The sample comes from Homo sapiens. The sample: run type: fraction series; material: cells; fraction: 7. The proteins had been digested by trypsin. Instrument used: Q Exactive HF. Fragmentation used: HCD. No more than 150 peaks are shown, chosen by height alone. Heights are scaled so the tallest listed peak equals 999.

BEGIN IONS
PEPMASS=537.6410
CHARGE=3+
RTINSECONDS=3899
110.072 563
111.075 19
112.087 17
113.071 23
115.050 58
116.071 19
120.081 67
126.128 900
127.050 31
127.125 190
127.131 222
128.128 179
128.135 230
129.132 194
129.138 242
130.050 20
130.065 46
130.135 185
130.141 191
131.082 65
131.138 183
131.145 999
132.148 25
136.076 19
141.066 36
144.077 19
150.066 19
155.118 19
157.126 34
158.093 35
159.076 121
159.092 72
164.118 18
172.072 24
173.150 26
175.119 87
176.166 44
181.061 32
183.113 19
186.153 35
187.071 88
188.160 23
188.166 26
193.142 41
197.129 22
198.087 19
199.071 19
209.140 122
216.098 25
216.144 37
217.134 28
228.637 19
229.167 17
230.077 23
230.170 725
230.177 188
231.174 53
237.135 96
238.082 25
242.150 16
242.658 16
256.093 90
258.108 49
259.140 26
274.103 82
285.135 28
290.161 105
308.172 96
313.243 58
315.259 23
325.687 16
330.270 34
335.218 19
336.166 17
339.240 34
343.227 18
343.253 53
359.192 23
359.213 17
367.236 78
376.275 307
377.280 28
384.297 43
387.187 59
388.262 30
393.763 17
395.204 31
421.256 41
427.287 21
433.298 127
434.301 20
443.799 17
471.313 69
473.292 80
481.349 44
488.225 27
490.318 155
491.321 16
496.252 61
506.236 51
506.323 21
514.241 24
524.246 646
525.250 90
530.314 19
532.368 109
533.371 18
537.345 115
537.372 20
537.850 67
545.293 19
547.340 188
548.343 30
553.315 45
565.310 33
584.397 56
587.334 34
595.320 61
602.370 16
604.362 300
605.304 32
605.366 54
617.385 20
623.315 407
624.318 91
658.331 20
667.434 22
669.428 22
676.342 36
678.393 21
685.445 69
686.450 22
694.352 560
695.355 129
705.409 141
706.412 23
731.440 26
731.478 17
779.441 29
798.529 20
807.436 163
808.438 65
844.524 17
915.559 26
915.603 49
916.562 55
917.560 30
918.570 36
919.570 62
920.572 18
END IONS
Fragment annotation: 376.28 [y(1) +K[TMT6plex]]; 490.32 [y(2) +N]; 547.34 [y(3) +G]; 604.36 [y(4) +G]; 705.41 [y(5) +T]; 274.10 [b(3) +[Acetyl]-SSG]; 387.19 [b(4) +I]; 524.25 [b(5) +H]; 623.32 [b(6) +V]; 694.35 [b(7) +A]; 807.44 [b(8) +L]; 473.29 [y(2)-NH3]; 530.31 [y(3)-NH3]; 587.33 [y(4)-NH3]; 199.07 [b(2)-H2O]; 256.09 [b(3)-H2O]; 506.24 [b(5)-H2O]; 605.30 [b(6)-H2O]; 676.34 [b(7)-H2O]; 359.19 [a(4)]; 496.25 [a(5)]; 595.32 [a(6)]; 779.44 [a(8)]; 115.05 [int GG]; 131.08 [int TG-CO]; 141.07 [int TG-H2O]; 144.08 [int GN-CO]; 159.08 [int TG]; 172.07 [int GN]; 198.09 [int TGG-H2O]; 209.14 [int HV-CO]; 216.10 [int TGG]; 237.14 [int HV]; 308.17 [int GIH]; 395.20 [int SGIH]; 421.26 [int IHVA]; 110.07 [immonium H]; 230.17 [cleaved tag]; 126.13 [tag reporter]; 127.13 [tag reporter]; 127.13 [tag reporter]; 128.13 [tag reporter]; 128.14 [tag reporter]; 129.13 [tag reporter]; 129.14 [tag reporter]; 130.14 [tag reporter]; 130.14 [tag reporter]; 131.14 [tag reporter]; 131.15 [tag reporter]; 111.08 [immonium H isotope]; 132.15 [tag reporter isotope]; 231.17 [cleaved tag isotope]; 377.28 [y(1) isotope]; 491.32 [y(2) isotope]; 525.25 [b(5) isotope]; 548.34 [y(3) isotope]; 605.37 [y(4) isotope]; 624.32 [b(6) isotope]; 695.36 [b(7) isotope]; 706.41 [y(5) isotope]; 808.44 [b(8) isotope]
Sequence: [Acetyl]-SSGIHVALVTGGNK[TMT6plex] [99%]
Mods: acetylation on the N-terminus and a TMT 6/10/11-plex tag on K14
Monoisotopic mass: 1609.8991 Da
Explained intensity: 75%
Bonds covered: 11 of 13
Protein match: Carbonyl reductase [NADPH] 1 (CBR1, P16152)
Position in protein: 2-15
Protein's organism: Homo sapiens
Neutral mass: 1609.901 Da
Another precursor seems to contribute: [TMT6plex]-LQITLTR, 2+, precursor 537.35. Ions: 175.12 [y(1)]; 471.31 [b(2)]; 584.40 [b(3)]; 685.45 [b(4)]; 731.44 [y(6)]; 798.53 [b(5)]